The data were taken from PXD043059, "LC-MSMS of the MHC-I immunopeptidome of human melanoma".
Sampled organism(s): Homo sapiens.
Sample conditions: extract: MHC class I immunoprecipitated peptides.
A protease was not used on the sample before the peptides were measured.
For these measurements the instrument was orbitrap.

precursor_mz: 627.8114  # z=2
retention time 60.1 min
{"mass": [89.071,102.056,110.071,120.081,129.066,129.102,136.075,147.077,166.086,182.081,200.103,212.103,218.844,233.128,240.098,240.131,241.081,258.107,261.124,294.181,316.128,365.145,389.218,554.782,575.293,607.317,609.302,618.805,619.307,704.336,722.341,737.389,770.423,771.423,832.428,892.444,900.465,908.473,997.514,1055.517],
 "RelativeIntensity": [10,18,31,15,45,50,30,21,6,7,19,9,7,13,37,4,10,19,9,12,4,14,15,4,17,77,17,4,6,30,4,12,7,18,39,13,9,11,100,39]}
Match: EQPYKWEKF (0.99)
Mods: none | Molecular formula: C61H83N13O16 | Calculated mass: 1253.6081 Da | Cleavages seen: 6 of 8 | Protein match: Zinc finger protein 254 (ZNF254, O75437) | Location: 627-635 | Taxon: Homo sapiens | Neutral mass: 1253.608 Da | Order taken from the database: E1-Q2, W6-E7
Explained peaks: a1 (102.056) | F immonium (120.081) | Y immonium (136.075) | y1 (166.086) | b2-18 (240.098) | b2-17 (241.081) | b2 (258.107) | y2 (294.181) | PYK internal (389.218) | y8-17(2+) (554.782) | PYKW internal (575.293) | y4 (609.302) | prec-18(2+) (618.805) | prec-17(2+) (619.307) | PYKWE internal (704.336) | y5 (737.389) | y6 (900.465) | y7 (997.514)